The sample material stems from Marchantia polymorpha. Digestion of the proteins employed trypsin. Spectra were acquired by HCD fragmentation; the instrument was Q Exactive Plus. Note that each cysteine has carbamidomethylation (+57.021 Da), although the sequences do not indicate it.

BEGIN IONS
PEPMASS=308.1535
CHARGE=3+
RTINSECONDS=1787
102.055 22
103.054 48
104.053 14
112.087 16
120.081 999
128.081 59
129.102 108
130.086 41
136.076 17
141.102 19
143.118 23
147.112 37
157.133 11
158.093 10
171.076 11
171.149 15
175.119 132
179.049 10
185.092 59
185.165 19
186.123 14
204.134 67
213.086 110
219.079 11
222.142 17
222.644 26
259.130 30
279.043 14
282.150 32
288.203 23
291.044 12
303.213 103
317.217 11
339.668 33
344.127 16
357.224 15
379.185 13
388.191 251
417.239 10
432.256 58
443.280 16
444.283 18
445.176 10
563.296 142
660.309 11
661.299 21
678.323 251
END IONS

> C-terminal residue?
Residue: arginine (R).

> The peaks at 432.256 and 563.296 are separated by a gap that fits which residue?
The gap comes to 131.040. The residue that fits is methionine (M), residue mass 131.040.

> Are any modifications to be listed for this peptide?
No modifications to list.

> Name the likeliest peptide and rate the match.
FPDMEKR
Match probability: 0.99

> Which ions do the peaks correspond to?
120.081: imm(F)
388.191: y6(2+)
678.323: y5
563.296: y4
175.119: y1
213.086: internal-PD
303.213: y2
185.092: internal-PD-CO
432.256: y3
339.668: y5(2+)
282.150: y4(2+)
259.130: y6(3+)
102.055: imm(E)
661.299: y5-NH3
112.087: imm(R-NH3)
344.127: internal-PDM
104.053: imm(M)
379.185: y6-H2O(2+)
660.309: y5-H2O
158.093: y1-NH3